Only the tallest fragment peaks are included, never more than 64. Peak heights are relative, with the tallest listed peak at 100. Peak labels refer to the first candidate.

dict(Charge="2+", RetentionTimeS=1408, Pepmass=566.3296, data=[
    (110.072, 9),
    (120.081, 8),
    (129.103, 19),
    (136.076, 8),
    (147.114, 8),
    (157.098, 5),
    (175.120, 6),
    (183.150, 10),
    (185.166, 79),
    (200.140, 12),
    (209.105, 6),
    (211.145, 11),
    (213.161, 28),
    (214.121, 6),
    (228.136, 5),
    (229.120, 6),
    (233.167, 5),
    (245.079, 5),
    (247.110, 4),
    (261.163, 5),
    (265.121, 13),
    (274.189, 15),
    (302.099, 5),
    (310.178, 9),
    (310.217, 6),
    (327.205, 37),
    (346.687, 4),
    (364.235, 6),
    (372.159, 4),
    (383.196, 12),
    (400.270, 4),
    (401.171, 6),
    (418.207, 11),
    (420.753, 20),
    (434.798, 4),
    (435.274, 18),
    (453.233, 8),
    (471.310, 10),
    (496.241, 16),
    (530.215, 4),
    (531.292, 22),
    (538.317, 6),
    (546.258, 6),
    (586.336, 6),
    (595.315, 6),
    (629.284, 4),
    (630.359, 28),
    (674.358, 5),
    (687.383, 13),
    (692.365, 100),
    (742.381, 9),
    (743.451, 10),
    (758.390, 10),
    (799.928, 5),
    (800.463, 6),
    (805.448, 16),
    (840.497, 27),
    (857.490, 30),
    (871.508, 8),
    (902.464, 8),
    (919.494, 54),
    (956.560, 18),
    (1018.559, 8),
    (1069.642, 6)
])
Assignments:
* 692.365 = y6
* 185.166 = a2
* 919.494 = y8
* 327.205 = b3
* 213.161 = b2
* 129.103 = y1-H2O
* 805.448 = y7
* 496.241 = y4
* 383.196 = int PVGE
* 200.140 = int NL-CO
* 211.145 = int LP
* 183.150 = int LP-CO
* 310.178 = y2
* 136.076 = imm Y
* 1018.559 = y9
* 147.114 = y1
* 902.464 = y8-NH3
* 546.258 = int PVGEY
* 214.121 = int VN
* 310.217 = int LPV
* 595.315 = y5
* 228.136 = int NL
* 674.358 = y6-H2O
* 157.098 = int VG
* 346.687 = y6(2+)
Match: LVNLPVGEYK - 0.99
Modifications: none
Elemental formula: C53H86N12O15
Intensity explained: 55%
Bonds covered: 8 of 9
Taxon: Acididesulfobacillus acetoxydans
Probable co-eluting peptide: EYPLVIGGER (2+, m/z 566.81): y1 175.120, y4 418.207, y5 531.292, y6 630.359, y7 743.451, y8 840.497

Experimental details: In terms of species, the sample is from Acididesulfobacillus acetoxydans. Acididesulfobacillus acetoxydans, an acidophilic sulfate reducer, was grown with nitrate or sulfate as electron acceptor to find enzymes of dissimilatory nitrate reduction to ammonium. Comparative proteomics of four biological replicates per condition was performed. Conditions of this sample: strain: DSM 29876; material: cells; medium: anoxic basal medium with glycerol and yeast extract; time: mid-exponential phase; treatment: nitrate as electron acceptor (20 mM nitrate). The protease here was trypsin. Instrument = Orbitrap Exploris 480; fragmentation = HCD.